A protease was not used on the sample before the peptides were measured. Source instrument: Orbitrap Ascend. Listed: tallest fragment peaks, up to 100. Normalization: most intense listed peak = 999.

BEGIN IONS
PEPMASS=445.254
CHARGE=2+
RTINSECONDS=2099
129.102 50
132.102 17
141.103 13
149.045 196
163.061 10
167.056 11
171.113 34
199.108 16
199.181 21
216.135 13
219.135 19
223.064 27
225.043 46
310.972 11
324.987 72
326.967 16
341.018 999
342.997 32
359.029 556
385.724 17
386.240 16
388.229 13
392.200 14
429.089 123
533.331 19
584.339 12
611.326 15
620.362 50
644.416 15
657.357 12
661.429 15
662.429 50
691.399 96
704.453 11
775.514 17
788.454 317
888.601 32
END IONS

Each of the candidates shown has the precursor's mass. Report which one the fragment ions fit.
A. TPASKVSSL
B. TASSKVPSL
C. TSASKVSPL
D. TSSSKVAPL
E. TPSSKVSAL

A; TPASKVSSL.

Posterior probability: 0.99
Peak assignments: {"132.102": "y1", "171.113": "a2", "199.108": "b2", "219.135": "y2", "385.724": "y8-H2O^2+", "533.331": "y5", "584.339": "b6", "620.362": "y6", "691.399": "y7", "788.454": "y8"}